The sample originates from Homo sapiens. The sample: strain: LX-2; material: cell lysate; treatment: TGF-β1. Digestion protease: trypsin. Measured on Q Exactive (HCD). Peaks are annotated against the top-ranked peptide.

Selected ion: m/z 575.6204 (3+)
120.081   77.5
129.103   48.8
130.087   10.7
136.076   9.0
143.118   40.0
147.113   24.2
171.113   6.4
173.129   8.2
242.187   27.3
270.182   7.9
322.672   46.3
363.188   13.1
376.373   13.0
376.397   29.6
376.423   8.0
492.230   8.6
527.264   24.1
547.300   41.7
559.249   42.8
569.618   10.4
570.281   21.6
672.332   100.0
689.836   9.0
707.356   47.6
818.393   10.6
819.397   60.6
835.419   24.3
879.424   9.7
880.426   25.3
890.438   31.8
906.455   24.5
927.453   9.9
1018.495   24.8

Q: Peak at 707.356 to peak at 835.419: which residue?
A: The spacing comes out at 128.063. That corresponds to glutamine (Q), residue mass 128.059.

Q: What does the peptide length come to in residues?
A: The peptide has 15 residues.

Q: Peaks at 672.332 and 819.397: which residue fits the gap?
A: Observed difference: 147.065. Matching residue: phenylalanine (F). Residue mass: 147.068.

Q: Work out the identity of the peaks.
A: 120.08 [imm. F], 129.10 [y1-H2O], 130.09 [y1-NH3], 147.11 [y1], 363.19 [y3], 492.23 [y4], 527.26 [y9++], 559.25 [b5], 569.62 [parent-H2O+++], 672.33 [b6], 707.36 [y6], 818.39 [y7-NH3], 819.40 [b7], 835.42 [y7], 890.44 [b8], 906.46 [y8], 1018.50 [b9]

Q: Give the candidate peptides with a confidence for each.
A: ASRDEIFAQSKESEK
Certainty: high, 99%

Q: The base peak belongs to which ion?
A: m/z 672.332: b6, the first 6 residues (ASRDEI), charge 1+.